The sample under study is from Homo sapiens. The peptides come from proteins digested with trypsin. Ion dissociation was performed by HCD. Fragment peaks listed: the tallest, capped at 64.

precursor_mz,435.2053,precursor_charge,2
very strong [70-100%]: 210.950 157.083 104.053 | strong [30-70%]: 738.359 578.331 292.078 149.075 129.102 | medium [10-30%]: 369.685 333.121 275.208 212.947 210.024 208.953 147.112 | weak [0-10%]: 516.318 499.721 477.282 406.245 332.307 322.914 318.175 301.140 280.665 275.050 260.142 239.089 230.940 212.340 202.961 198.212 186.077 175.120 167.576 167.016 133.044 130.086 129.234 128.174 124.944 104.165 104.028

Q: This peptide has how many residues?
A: Residue count: 7.

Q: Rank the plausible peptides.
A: MC[Carbamidomethyl]TAMKK (0.99)

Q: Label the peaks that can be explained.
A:
* 104.05 = Imm-M
* 129.10 = y1-H2O
* 578.33 = y5
* 738.36 = y6
* 292.08 = b2
* 369.69 = y6(2+)
* 147.11 = y1
* 333.12 = C[Carbamidomethyl]TA internal
* 275.21 = y2
* 130.09 = y1-NH3
* 406.25 = y3
* 477.28 = y4
* 280.67 = y5-H2O(2+)
* 133.04 = Imm-C(cam)

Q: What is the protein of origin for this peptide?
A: Unconventional myosin-VI (MYO6, Q9UM54), residues 320 to 326.

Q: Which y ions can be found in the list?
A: y1, y2, y3, y4, y5 and y6.